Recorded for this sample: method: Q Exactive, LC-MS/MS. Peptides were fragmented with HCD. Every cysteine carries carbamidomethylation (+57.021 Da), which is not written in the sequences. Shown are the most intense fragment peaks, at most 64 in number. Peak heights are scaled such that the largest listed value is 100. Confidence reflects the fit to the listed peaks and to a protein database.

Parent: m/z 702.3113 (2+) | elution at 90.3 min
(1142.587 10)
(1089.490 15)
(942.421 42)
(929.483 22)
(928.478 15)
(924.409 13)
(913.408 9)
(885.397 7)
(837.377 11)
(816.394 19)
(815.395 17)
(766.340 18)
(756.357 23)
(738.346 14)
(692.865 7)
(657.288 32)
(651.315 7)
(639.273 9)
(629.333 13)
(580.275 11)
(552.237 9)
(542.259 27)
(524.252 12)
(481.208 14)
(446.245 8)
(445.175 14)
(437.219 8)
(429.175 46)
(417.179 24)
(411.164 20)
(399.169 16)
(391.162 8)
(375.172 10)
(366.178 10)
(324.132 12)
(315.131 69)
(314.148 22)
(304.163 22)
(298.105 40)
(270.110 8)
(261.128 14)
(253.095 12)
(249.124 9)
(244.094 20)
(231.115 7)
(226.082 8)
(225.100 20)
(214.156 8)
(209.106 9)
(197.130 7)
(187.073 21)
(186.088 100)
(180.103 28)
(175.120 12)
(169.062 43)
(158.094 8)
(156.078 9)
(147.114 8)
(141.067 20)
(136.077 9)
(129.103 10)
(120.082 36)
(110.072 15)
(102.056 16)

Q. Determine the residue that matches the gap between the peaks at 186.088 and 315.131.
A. Peak-to-peak difference 129.043; matches glutamate (E), residue mass 129.043.

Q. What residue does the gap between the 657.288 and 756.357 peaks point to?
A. With a residue mass of 99.068, valine (V) matches the gap of 99.069.

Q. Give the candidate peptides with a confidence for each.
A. ANEFGEVDLN[Deamidated]HAS (high)

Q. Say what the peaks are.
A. 314.148 y3 | 429.175 y4 | 542.259 y5 | 657.288 y6 | 756.357 y7 | 885.397 y8 | 942.421 y9 | 1089.490 y10 | 186.088 b2 | 315.131 b3 | 411.164 y4-18 | 524.252 y5-18 | 639.273 y6-18 | 738.346 y7-18 | 924.409 y9-18 | 169.062 b2-17 | 298.105 b3-17 | 445.175 b4-17 | 158.094 a2 | 187.073 GE internal | 209.106 HA internal | 225.100 N[Deamidated]H-28 internal | 226.082 NE-18 internal | 244.094 NE internal | 253.095 N[Deamidated]H internal | 324.132 N[Deamidated]HA internal | 366.178 LN[Deamidated]H internal | 391.162 NEF internal | 437.219 LN[Deamidated]HA internal | 481.208 DLN[Deamidated]H internal | 102.056 imm. E | 110.072 imm. H | 120.082 imm. F

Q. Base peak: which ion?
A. Peak at m/z 186.088, assigned b2: the first 2 residues (AN), charge 1+.

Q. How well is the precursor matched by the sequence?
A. The calculated m/z comes out at 702.3073, for an error of +5.7 ppm.